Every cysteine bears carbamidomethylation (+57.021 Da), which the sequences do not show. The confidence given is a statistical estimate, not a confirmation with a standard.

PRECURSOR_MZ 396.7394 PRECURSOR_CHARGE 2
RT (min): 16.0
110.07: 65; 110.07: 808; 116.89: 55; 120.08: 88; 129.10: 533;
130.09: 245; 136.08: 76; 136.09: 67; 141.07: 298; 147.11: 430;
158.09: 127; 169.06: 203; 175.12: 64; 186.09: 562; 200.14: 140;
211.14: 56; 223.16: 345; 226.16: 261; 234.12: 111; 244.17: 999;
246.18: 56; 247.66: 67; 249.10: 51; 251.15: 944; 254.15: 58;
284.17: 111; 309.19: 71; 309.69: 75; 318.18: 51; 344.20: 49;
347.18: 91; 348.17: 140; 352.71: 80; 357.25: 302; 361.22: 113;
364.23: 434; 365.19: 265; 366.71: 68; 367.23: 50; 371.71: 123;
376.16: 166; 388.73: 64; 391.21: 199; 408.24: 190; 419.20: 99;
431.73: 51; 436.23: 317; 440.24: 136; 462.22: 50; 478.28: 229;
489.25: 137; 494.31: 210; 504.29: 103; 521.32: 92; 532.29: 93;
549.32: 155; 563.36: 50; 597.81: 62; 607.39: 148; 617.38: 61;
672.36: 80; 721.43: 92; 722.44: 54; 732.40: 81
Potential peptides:
1. ANLHLPK	99%
PTMs: none | Formula: C36H61N11O9 | Theoretical neutral mass: 791.4654 Da | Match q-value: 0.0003 | Protein match: Alpha-1-antiproteinase (SERPINA1, P34955) | Species: Bos taurus
Explained peaks:
  110.07 imm H
  129.10 y1-H2O+
  130.09 y1-NH3+
  147.11 y1+
  158.09 a2+
  169.06 b2-NH3+
  186.09 b2+
  211.14 internal LP
  223.16 internal LH-CO
  226.16 y2-H2O+
  244.17 y2+
  247.66 y4++
  251.15 internal LH
  352.71 y6-NH3++
  357.25 y3+
  361.22 y6++
  364.23 internal LHL
  365.19 internal NLH
  408.24 a4+
  419.20 b4-NH3+
  436.23 b4+
  478.28 internal NLHL
  494.31 y4+
  521.32 a5+
  532.29 b5-NH3+
  549.32 b5+
  607.39 y5+
  721.43 y6+

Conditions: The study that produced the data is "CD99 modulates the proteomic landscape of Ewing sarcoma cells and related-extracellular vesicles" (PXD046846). Sample organism: Homo sapiens. Experimental condition: strain: TC-71; material: extracellular vesicles from cell culture medium; health: Ewing sarcoma; medium: IMDM with 10% vesicle-depleted fetal bovine serum; time: 24 h conditioning; extract: RIPA lysate, tryptic digest. Proteins were subjected to digestion with trypsin. Instrument = Q Exactive.